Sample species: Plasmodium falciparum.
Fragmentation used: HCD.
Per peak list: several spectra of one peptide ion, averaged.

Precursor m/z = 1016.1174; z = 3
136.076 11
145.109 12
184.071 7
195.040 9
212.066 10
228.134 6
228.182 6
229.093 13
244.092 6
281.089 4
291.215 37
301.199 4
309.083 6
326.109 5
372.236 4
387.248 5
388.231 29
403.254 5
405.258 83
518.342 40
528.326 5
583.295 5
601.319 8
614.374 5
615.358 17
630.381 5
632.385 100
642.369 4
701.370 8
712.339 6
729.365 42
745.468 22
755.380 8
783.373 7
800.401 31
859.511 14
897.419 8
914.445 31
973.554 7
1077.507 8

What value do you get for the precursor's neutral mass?
3045.330 Da, calculated as (m/z − 1.00728) × 3.

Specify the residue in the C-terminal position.
Residue: lysine (K).

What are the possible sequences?
[iTRAQ4plex]-INNNEANYNNS[Phospho]EEDNNNNININK[iTRAQ4plex] (prob. 98%)

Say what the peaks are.
| m/z | ion |
|---|---|
| 136.076 | imm(Y) |
| 145.109 | intact tag |
| 228.134 | NI internal |
| 229.093 | NN internal |
| 244.092 | NE internal |
| 291.215 | y1+ |
| 372.236 | b2+ |
| 387.248 | y2-H2O+ |
| 388.231 | y2-NH3+ |
| 405.258 | y2+ |
| 518.342 | y3+ |
| 583.295 | b4-NH3+ |
| 601.319 | y9++ |
| 614.374 | y4-H2O+ |
| 615.358 | y4-NH3+ |
| 632.385 | y4+ |
| 701.370 | a5+ |
| 712.339 | b5-NH3+ |
| 729.365 | b5+ |
| 745.468 | y5+ |
| 783.373 | b6-NH3+ |
| 800.401 | b6+ |
| 859.511 | y6+ |
| 897.419 | b7-NH3+ |
| 914.445 | b7+ |
| 973.554 | y7+ |
| 1077.507 | b8+ |

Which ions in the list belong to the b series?
b2, b5, b6, b7 and b8.

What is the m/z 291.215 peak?
At m/z 291.215: y1+, corresponding to the last residue (K), charge 1+.

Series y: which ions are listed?
y1, y2, y3, y4, y5, y6, y7 and y9.